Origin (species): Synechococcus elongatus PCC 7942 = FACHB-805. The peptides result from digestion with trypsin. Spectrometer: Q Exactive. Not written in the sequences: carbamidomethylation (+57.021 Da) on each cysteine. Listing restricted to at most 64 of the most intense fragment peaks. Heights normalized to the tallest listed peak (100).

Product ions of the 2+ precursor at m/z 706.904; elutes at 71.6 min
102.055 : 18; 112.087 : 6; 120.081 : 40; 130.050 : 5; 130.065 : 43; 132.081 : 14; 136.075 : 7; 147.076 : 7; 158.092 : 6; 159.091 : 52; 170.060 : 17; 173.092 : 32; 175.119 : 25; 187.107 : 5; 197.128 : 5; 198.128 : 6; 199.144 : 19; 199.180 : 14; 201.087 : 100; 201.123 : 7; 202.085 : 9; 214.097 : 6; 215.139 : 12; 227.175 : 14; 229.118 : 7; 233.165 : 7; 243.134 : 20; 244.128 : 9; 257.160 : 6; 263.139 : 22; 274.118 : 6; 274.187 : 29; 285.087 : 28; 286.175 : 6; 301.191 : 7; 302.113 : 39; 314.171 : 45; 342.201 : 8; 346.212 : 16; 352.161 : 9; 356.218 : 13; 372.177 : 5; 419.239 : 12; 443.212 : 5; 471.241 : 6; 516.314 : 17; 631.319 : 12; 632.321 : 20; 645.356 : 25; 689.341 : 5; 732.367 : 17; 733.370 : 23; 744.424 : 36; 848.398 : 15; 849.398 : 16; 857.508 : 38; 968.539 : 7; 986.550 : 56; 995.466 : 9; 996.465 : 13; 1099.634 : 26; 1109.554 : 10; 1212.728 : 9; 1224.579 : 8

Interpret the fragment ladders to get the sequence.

The precursor has m/z 706.904 and charge 2+, which gives a neutral mass of 1411.793 Da.

y ions: C-terminus first, starting mass water plus a proton (19.018):
y1 175.119: +156.101 = R
y2 274.187: +99.068 = V
y4 516.314: +242.127 = possibly E + L/I, or K + N (order not shown)
y5 645.356: +129.042 = E
y6 744.424: +99.068 = V
y7 857.508: +113.084 = L/I
y8 986.550: +129.042 = E
y9 1099.634: +113.084 = L/I
y10 1212.728: +113.094 = L/I
How far from the last y ion to MH+? 200.07 = possibly A + E (order not shown)

b series (read from the N-terminus; start 1.007, a proton):
b2 201.087: +200.080 = possibly A + E (order not shown)
b3 314.171: +113.084 = L/I

What the steps support is {200.080}LLELVE{242.127}VR; they leave the rest open. I and L are not distinguished.

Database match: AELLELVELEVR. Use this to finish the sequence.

The gap of 200.080 is AE, calculated 200.080.
The gap of 242.127 is LE, calculated 242.127.
The peptide's calculated mass is 1411.792 Da.

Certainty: 0.99
Assigned peaks:
201.087	b2
986.550	y8
314.171	b3
857.508	y7
744.424	y6
173.092	a2
274.187	y2
1099.634	y9
175.119	y1
645.356	y5
243.134	internal-EL
102.055	imm. E
516.314	y4
199.180	internal-LL-CO
227.175	internal-LL
356.218	internal-ELL
215.139	internal-EL-CO
1212.728	y10
342.201	internal-ELV
229.118	internal-VE
201.123	internal-VE-CO
968.539	y8-H2O
471.241	internal-ELVE
112.087	imm. R-NH3
286.175	a3
158.092	y1-NH3
257.160	y2-NH3
372.177	internal-ELE